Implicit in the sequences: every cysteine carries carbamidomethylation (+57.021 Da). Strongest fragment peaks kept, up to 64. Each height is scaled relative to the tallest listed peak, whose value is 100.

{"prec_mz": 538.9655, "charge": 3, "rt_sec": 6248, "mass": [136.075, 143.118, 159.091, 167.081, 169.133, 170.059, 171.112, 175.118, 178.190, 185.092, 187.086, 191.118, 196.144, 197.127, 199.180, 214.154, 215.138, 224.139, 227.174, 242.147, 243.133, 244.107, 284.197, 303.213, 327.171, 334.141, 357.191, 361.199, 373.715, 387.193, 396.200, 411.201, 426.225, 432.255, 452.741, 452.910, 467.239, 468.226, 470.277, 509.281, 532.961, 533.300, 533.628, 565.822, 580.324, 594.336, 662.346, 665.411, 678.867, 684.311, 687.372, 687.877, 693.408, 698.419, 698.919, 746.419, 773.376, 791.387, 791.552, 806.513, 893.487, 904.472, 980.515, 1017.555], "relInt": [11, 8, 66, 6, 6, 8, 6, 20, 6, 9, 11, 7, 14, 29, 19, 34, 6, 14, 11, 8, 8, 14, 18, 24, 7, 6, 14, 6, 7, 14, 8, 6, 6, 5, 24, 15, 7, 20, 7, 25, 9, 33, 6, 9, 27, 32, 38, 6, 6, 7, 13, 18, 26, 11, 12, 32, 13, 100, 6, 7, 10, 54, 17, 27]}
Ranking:
1. QLWGLLIEETEKR: secure, 99%
Modified residues: none | Elemental formula: C73H119N19O22 | Precursor error: -1.9 ppm | Explained intensity: 74% | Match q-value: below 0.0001 | Protein: Spectrin beta chain, non-erythrocytic 1 (SPTBN1, Q01082) | Organism: Homo sapiens | Neutral mass: 1613.875 Da | Order taken from the database: Q1-L2
Ions assigned:
175.118  y_1
303.213  y_2
432.255  y_3
533.300  y_4
662.346  y_5
791.387  y_6
396.200  y_6++
904.472  y_7
452.741  y_7++
1017.555  y_8
509.281  y_8++
565.822  y_9++
594.336  y_10++
687.372  y_11++
242.147  b_2
773.376  y_6-H2O
387.193  y_6-H2O++
224.139  b_2-H2O
411.201  b_3-NH3
467.239  b_4-H2O
468.226  b_4-NH3
580.324  b_5-H2O
693.408  b_6-H2O
214.154  a_2
532.961  p-H2O+++
143.118  GL-CO internal
171.112  GL internal
199.180  LL-CO internal
215.138  IE-CO internal
227.174  LL internal
243.133  IE internal
244.107  WG internal
284.197  GLL internal
357.191  LWG internal
470.277  LWGL internal
159.091  imm W
687.877  y_11++ 13C

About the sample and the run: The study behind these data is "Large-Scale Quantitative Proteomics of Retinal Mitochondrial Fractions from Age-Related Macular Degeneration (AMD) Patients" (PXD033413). Sample origin: Homo sapiens. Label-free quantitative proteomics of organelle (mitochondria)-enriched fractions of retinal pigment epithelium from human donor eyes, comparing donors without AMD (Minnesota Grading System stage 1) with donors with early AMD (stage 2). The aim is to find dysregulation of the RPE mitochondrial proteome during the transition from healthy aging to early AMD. The sample: material: retinal pigment epithelium, organelle-enriched fraction; clinical group: early AMD (Minnesota Grading System stage 2). Enzyme used for proteolysis: trypsin. The instrument in this experiment was Orbitrap Fusion Lumos.